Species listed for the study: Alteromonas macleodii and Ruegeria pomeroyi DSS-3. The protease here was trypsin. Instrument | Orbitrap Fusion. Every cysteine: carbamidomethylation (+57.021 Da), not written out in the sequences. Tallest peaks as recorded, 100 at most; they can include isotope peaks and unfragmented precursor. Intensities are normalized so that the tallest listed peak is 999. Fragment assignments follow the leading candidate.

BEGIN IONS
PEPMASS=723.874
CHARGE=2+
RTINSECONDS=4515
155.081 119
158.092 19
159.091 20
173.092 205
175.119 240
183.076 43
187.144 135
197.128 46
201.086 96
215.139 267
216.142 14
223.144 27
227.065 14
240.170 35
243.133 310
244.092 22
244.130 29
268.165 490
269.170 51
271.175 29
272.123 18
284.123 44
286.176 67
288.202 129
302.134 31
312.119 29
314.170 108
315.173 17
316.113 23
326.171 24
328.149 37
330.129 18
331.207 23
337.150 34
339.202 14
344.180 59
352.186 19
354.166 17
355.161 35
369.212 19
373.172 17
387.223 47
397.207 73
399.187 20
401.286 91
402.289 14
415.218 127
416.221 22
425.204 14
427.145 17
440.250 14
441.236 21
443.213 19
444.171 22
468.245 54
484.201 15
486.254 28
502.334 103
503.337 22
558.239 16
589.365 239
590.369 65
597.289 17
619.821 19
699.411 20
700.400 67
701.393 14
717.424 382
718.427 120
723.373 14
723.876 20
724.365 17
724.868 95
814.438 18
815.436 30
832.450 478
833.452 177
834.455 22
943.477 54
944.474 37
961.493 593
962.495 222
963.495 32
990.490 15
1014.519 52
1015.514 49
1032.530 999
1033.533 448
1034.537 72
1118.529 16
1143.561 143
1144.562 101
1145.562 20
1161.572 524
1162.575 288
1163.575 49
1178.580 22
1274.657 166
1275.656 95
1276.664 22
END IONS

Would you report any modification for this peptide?
No modification to report.

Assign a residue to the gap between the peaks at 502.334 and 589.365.
A difference of 87.031 is observed; it matches serine (S), residue mass 87.032.

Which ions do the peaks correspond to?
175.12 is y1 +R | 288.20 is y2 +L | 401.29 is y3 +L | 502.33 is y4 +T | 589.37 is y5 +S | 717.42 is y6 +Q | 832.45 is y7 +D | 961.49 is y8 +E | 1032.53 is y9 +A | 1161.57 is y10 +E | 1274.66 is y11 +L | 173.09 is b2 +AT | 286.18 is b3 +L | 415.22 is b4 +E | 486.25 is b5 +A | 158.09 is y1-NH3 | 271.18 is y2-NH3 | 699.41 is y6-H2O | 700.40 is y6-NH3 | 814.44 is y7-H2O | 943.48 is y8-H2O | 1014.52 is y9-H2O | 1143.56 is y10-H2O | 155.08 is b2-H2O | 268.17 is b3-H2O | 397.21 is b4-H2O | 468.25 is b5-H2O | 597.29 is b6-H2O | 387.22 is a4 | 723.88 is p 2+ | 183.08 is int(EA-H2O) | 187.14 is int(TL-CO) | 197.13 is int(TL-H2O) | 201.09 is int(EA) | 215.14 is int(TL) | 243.13 is int(LE) | 244.09 is int(DQ) | 312.12 is int(EAE-H2O) | 314.17 is int(LEA) | 316.11 is int(AED) | 326.17 is int(TLE-H2O) | 330.13 is int(EAE) | 344.18 is int(TLE) | 443.21 is int(LEAE) | 444.17 is int(AEDQ) | 216.14 is int(TL) isotope | 269.17 is b3-H2O isotope | 315.17 is int(LEA) isotope | 402.29 is y3 isotope | 416.22 is b4 isotope | 503.34 is y4 isotope | 590.37 is y5 isotope | 718.43 is y6 isotope | 833.45 is y7 isotope | 834.46 is y7 2nd isotope | 944.47 is y8-H2O isotope | 962.50 is y8 isotope | 963.50 is y8 2nd isotope | 1015.51 is y9-H2O isotope | 1033.53 is y9 isotope | 1034.54 is y9 2nd isotope | 1144.56 is y10-H2O isotope | 1145.56 is y10-H2O 2nd isotope | 1162.58 is y10 isotope | 1163.58 is y10 2nd isotope | 1275.66 is y11 isotope | 1276.66 is y11 2nd isotope

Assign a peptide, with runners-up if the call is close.
* ATLEAEDQSTLLR | 99%

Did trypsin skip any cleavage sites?
Zero.

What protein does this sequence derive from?
WHEP-TRS domain-containing protein (SPO1866, Q5LSA2, Ruegeria pomeroyi), residues 122 to 134.

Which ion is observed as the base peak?
That peak, m/z 1032.530, is y9: the last 9 residues (AEDQSTLLR), charge 1+.

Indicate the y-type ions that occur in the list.
y1, y2, y3, y4, y5, y6, y7, y8, y9, y10 and y11.